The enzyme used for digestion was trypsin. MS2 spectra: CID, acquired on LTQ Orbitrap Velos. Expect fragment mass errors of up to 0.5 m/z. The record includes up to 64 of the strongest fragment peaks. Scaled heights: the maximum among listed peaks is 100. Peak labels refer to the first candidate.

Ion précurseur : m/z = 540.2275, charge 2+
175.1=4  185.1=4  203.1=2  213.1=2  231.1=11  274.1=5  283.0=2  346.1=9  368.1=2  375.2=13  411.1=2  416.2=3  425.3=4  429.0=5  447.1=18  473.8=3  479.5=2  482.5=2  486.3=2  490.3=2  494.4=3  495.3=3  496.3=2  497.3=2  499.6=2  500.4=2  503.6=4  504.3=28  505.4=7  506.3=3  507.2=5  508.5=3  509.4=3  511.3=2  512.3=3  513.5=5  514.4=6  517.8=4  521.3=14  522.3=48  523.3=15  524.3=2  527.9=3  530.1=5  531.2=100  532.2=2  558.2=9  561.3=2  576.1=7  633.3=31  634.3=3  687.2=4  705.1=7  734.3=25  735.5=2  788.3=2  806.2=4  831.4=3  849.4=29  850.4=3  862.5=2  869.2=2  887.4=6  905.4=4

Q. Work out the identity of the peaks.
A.
175.1	y1 +R
274.1	y2 +V
375.2	y3 +T
504.3	y4 +E
633.3	y5 +E
734.3	y6 +T
849.4	y7 +D
425.3	y7^2
231.1	b2 +DD
346.1	b3 +D
447.1	b4 +T
576.1	b5 +E
705.1	b6 +E
806.2	b7 +T
905.4	b8 +V
486.3	y4-H2O
831.4	y7-H2O
213.1	b2-H2O
429.0	b4-H2O
558.2	b5-H2O
687.2	b6-H2O
788.3	b7-H2O
887.4	b8-H2O
203.1	a2
531.2	prec-H2O^2
505.4	y4 13C
634.3	y5 13C
735.5	y6 13C
850.4	y7 13C

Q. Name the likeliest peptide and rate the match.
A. DDDTEETVR
Probability correct: 99%

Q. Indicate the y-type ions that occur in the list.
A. y1, y2, y3, y4, y5, y6 and y7.

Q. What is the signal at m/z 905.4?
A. The signal at m/z 905.4 is annotated b8: the first 8 residues (DDDTEETV), charge 1+.

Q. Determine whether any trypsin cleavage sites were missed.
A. None were missed.

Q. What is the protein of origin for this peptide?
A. Adenylate kinase (adk, A0A558G9H6), residues 154 to 162.